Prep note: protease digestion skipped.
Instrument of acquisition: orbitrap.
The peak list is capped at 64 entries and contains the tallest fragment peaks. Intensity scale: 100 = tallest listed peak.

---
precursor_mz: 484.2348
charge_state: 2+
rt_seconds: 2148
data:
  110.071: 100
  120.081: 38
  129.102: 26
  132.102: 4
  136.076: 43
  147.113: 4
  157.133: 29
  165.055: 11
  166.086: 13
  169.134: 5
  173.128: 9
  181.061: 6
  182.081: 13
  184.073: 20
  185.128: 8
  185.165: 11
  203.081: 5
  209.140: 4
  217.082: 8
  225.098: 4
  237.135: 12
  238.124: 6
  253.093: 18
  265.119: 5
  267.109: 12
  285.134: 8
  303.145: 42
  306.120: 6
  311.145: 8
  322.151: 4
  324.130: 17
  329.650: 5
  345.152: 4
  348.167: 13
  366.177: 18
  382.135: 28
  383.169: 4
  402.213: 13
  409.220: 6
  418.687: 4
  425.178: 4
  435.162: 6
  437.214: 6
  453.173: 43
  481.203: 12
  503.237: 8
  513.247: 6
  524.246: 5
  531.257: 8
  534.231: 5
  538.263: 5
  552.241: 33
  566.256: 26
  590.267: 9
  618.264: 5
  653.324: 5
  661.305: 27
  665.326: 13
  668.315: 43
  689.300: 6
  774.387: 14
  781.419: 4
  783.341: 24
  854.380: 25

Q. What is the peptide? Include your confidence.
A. IADHEVHF
Estimated probability: 0.98

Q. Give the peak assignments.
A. 166.09 y1, 303.15 y2, 402.21 y3, 531.26 y4, 668.32 y5, 783.34 y6, 854.38 y7, 185.13 b2, 437.21 b4, 566.26 b5, 665.33 b6, 285.13 y2-H2O, 513.25 y4-H2O, 383.17 y6-H2O^2+, 418.69 y7-H2O^2+, 157.13 a2, 409.22 a4, 538.26 a5, 209.14 int(VH-CO), 225.10 int(DH-CO), 237.14 int(VH), 253.09 int(DH), 267.11 int(HE), 324.13 int(ADH), 348.17 int(HEV-H2O), 366.18 int(HEV), 382.14 int(DHE), 453.17 int(ADHE), 481.20 int(DHEV), 503.24 int(HEVH), 110.07 H immonium, 120.08 F immonium

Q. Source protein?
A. Retrotransposon Gag-like protein 5 (RTL5, Q5HYW3), residues 174 to 181.

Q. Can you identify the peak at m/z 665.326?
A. m/z: 665.326 | Ion: b6 | Description: the first 6 residues (IADHEV), charge 1+

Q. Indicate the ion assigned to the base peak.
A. m/z 110.071 is H immonium: the immonium ion of histidine.

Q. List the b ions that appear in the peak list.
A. b2, b4, b5 and b6.